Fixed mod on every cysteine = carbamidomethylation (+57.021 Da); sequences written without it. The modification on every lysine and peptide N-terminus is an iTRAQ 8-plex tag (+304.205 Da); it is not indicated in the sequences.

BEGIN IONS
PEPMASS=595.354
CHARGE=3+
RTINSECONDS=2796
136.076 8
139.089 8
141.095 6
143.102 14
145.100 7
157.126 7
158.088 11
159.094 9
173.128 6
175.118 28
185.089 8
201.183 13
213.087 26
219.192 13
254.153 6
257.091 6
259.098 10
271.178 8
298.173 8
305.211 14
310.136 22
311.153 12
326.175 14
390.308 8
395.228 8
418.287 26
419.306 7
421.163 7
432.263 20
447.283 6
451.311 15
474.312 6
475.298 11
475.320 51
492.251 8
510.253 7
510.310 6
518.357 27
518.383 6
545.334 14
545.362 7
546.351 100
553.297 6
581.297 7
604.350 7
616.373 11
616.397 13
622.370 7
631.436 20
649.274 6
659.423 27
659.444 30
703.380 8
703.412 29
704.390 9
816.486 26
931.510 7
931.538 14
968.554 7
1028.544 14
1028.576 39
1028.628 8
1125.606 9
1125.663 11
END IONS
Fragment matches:
- 175.12: y1 +R
- 432.26: y4 +GSL
- 545.33: y5 +L
- 616.37: y6 +A
- 703.41: y7 +S
- 816.49: y8 +I
- 931.51: y9 +D
- 1028.58: y10 +P
- 1125.61: y11 +P
- 418.29: b1 +L
- 475.32: b2 +G
- 546.35: b3 +A
- 659.44: b4 +L
- 968.55: b7 +PPD
- 271.18: y2-NH3
- 390.31: a1
- 518.36: a3
- 631.44: a4
- 185.09: int(PD-CO)
- 213.09: int(PD)
- 310.14: int(PPD)
- 510.25: int(PPDIS)
- 305.21: whole tag
Best hit: LGALPPDISALGSLR (very strong)
Chemical formula: C73[13C]7H138N21[15N]O23 | Explained intensity: 59% | Cleavages seen: 12 of 14 | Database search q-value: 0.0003 | Protein: Calponin-homology (CH) domain-containing protein (LRCH4, A0ABI7W8N1) | Species: Felis catus | Order not fixed by the main ion series: G12-L14

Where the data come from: Material from Felis catus was analysed. Recorded for this sample: time: 7 days post-infection. The enzyme used for digestion was trypsin. Acquisition was done on TripleTOF 5600.